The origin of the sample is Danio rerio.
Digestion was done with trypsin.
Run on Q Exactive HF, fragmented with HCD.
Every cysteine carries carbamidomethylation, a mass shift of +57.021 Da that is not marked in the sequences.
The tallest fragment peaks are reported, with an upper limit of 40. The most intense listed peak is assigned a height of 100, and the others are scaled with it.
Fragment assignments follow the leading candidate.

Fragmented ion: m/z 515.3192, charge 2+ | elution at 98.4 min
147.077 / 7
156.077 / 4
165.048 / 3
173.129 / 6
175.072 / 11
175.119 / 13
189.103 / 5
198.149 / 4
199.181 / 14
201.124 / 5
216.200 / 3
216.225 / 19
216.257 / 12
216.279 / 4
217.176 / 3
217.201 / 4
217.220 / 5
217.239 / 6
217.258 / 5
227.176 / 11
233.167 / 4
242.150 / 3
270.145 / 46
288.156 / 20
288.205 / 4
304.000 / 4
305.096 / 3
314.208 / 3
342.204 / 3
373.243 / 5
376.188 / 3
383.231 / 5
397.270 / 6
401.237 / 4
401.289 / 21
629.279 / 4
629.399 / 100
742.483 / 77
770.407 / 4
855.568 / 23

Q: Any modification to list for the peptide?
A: The answer is no.

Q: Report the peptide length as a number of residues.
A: The peptide is 9 residues long.

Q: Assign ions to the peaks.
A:
y1+ +R: 175.119
y2+ +I: 288.205
y3+ +L: 401.289
y5+ +LD: 629.399
y6+ +L: 742.483
y7+ +L: 855.568
b2+ +SS: 175.072
b3+ +L: 288.156
b4+ +L: 401.237
b3-H2O+: 270.145
b4-H2O+: 383.231
a2+: 147.077
a4+: 373.243
int(SL-CO): 173.129
int(LL-CO): 199.181
int(SL): 201.124
int(LL): 227.176
int(SLL): 314.208
int(LLD): 342.204

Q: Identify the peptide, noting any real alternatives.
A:
#1 SSLLLDLIR | 0.99

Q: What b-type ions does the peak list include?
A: b2, b3 and b4.